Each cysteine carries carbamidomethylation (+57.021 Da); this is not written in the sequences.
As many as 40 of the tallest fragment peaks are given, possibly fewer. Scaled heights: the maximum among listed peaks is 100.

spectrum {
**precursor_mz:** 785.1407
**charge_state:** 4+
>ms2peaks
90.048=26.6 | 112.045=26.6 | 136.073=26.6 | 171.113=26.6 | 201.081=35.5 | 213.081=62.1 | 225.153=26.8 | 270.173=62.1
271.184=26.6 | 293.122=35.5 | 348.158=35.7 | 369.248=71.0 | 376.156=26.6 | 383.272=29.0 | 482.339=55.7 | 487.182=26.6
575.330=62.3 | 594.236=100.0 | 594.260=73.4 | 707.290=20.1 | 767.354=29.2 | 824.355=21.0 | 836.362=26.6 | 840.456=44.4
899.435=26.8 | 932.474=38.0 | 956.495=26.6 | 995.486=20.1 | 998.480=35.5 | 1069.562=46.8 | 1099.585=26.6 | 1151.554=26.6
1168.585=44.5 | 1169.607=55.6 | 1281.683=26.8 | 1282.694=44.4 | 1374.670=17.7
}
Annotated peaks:
- y5, 594.24
- b2 +AV, 171.11
- b4 +VV, 369.25
- b5 +I, 482.34
- b8 +DEN, 840.46
- b11 +DNV, 1168.59
- b12 +I, 1281.68
- b11-NH3, 1151.55
- immonium Y, 136.07
Top hit: AVVVIDENDNVIFSQLVDEITTEPDYEA (probable)
Formula: C138H213N31O52
Monoisotopic mass: 3136.4976 Da
Precursor error: +11.5 ppm
Bonds covered: 7 of 27
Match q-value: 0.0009
From protein: Thiol peroxidase (tpx, P0A864)
Position in protein: 134-161
Taxon: Escherichia coli
Observed mass: 3136.534 Da
Specificity: one end was not made by the enzyme

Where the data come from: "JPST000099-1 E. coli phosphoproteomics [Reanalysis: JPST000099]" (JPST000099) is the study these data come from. Species of origin: Escherichia coli. Sample conditions: extract: phosphopeptide enrichment. The proteins were cleaved with trypsin. The mass spectrometer was TripleTOF 5600.